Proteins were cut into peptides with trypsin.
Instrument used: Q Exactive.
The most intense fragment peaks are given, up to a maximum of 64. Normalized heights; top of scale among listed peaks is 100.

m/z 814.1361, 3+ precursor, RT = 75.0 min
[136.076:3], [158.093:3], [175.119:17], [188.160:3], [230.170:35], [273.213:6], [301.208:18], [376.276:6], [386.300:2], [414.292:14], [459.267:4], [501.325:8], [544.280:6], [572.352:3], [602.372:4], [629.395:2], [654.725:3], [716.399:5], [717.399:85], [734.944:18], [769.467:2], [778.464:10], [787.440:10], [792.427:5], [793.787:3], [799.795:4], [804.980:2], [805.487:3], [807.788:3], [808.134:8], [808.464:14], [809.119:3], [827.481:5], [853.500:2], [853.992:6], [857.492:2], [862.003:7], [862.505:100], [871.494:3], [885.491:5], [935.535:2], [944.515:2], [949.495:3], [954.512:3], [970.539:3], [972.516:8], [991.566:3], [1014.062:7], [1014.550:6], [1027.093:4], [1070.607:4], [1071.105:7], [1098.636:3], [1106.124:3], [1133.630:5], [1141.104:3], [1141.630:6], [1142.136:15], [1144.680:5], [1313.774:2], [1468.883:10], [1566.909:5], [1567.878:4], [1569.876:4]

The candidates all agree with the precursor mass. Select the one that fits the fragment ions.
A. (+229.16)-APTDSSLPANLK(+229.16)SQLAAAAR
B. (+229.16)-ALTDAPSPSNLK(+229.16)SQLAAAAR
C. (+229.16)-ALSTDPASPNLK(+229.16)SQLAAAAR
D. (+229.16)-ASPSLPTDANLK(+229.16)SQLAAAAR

C, sequence (+229.16)-ALSTDPASPNLK(+229.16)SQLAAAAR. Totals of matched b and y ions: 12 for A, 16 for B, 23 for C and 12 for D.

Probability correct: 0.99
Fragment matches: y15^2+ 862.505, b5 717.399, whole tag 230.170, b1 301.208, y12^2+ 734.944, y1 175.119, p-NH3^3+ 808.464, b2 414.292, y12 1468.883, y13^2+ 778.464, y8 787.440, b8 972.516, b3 501.325, p-H2O^3+ 808.134, y19^2+ isotope 1071.105, y18^2+ 1014.062, b13-H2O^2+ 862.003, a1 273.213, y15-NH3^2+ 853.992, b19^2+ 1133.630, b7 885.491, b12^2+ 827.481, b16^2+ 1027.093, y5 459.267, y19^2+ 1070.607, b4 602.372, y1-NH3 158.093, b8-H2O 954.512, b15^2+ 991.566, y6 572.352, y17^2+ 970.539, y14-H2O^2+ isotope 805.487, y10^2+ 629.395, y14-H2O^2+ 804.980, y13-H2O^2+ 769.467, a2 386.300, y15-H2O^2+ 853.500, a7 857.492